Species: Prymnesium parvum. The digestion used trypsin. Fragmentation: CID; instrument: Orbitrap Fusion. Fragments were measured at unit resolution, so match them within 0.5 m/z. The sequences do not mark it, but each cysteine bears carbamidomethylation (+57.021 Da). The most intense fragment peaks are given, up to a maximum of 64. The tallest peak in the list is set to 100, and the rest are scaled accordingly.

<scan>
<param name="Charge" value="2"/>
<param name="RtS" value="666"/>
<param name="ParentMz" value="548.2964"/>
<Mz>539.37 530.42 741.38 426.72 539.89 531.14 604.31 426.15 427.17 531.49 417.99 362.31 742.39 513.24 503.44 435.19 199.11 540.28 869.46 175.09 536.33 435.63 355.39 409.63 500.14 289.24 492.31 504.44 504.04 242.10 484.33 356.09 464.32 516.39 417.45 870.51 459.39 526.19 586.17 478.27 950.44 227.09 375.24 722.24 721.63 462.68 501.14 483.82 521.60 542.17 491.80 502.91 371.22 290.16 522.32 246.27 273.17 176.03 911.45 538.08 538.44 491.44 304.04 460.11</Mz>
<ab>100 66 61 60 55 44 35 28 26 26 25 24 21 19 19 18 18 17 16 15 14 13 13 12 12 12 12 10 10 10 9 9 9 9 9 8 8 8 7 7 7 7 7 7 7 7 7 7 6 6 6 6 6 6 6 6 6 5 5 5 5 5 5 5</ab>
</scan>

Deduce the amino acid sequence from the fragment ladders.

Precursor: m/z 548.2964; charge: 2+; neutral mass: 1094.578 Da.

Start at 19.018 (water plus a proton) and follow the y series from the C-terminus:
y1 175.09: +156.07 = R
y2 304.04: +128.95 = E
y3 375.24: +71.20 = A
y5 604.31: +229.07 = maybe D + N, or K/Q + T; order not shown
y6 741.38: +137.07 = H
y7 869.46: +128.08 = K/Q
Step from the final y ion to the whole peptide (MH+): 226.13 = maybe E + P, or L/I + L/I; order not shown

The b series is read from the N-terminus and starts from a proton (1.007):
b2 227.09: +226.08 = maybe E + P, or L/I + L/I; order not shown
b3 355.39: +128.30 = K/Q
b4 492.31: +136.92 = H

Reading, N- to C-terminus: [226.08](K/Q)H[229.07]AER (unresolved stretches are given as masses).

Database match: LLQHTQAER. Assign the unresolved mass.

- LL: calculated 226.168, observed 226.08
- TQ: calculated 229.106, observed 229.07
Total: 1094.583 Da calculated, 1094.578 Da from the precursor.

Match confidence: almost certain, 99%
Peak labels: 175.09: y1, 199.11: a2, 227.09: b2, 304.04: y2, 355.39: b3, 371.22: y6++, 375.24: y3, 435.19: y7++, 464.32: a4, 491.80: y8++, 492.31: b4, 539.37: precursor-H2O++, 604.31: y5, 741.38: y6, 742.39: y6 M+1, 869.46: y7, 870.51: y7 M+1